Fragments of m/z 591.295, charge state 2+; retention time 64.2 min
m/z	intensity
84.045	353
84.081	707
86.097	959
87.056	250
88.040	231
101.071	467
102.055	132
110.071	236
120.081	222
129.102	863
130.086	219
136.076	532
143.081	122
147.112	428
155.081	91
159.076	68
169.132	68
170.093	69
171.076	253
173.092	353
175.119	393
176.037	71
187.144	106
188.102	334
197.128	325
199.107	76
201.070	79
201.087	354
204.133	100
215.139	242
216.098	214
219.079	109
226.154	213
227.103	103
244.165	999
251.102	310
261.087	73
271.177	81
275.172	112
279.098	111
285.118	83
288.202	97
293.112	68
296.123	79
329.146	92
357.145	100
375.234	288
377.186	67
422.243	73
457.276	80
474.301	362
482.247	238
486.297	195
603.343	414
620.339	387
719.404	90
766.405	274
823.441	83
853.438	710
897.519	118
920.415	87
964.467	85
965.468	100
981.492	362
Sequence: AEQSYEVSIR
Probability correct: 99%
PTMs: none
Theoretical neutral mass: 1180.5724 Da
Explained intensity: 43%
Bonds covered: 8 of 9
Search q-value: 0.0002
Precursor neutral mass: 1180.575 Da
Peak assignments: E-H2O immonium = 84.045 | L/I immonium = 86.097 | Q immonium = 101.071 | E immonium = 102.055 | Y immonium = 136.076 | a2 = 173.092 | y1 = 175.119 | b2 = 201.087 | y2-NH3 = 271.177 | y2 = 288.202 | b3 = 329.146 | y3 = 375.234 | y4-NH3 = 457.276 | y4 = 474.301 | y8-H2O++ = 482.247 | y5 = 603.343 | y6 = 766.405 | y7 = 853.438 | y8-NH3 = 964.467 | y8-NH3 isotope = 965.468 | y8 = 981.492

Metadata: Species sampled: Saccharomyces cerevisiae. Sample conditions: material: whole cell lysate, affinity pulldown eluate; medium: YPD; time: mid-exponential phase. Enzyme: trypsin. Instrument of acquisition: Q Exactive.